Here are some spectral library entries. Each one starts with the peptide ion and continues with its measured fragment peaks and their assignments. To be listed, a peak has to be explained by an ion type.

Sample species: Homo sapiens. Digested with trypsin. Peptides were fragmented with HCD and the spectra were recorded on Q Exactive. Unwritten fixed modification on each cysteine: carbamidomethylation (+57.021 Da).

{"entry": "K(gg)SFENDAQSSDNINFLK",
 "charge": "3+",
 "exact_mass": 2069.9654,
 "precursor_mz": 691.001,
 "data": [[101.07, 57, "immonium Q"], [102.06, 58, "immonium E"], [120.08, 100, "immonium F"], [129.10, 81, "y1-H2O"], [130.09, 43, "y1-NH3"], [147.11, 83, "y1"], [260.20, 33, "y2"], [418.18, 18, "b6++"], [477.25, 25, "b3"], [521.31, 35, "y4"], [606.29, 22, "b4"], [634.39, 17, "y5"], [835.36, 55, "b6"], [906.40, 20, "b7"], [950.50, 29, "y8"], [1037.52, 51, "y9"]]}
Probability correct: 0.90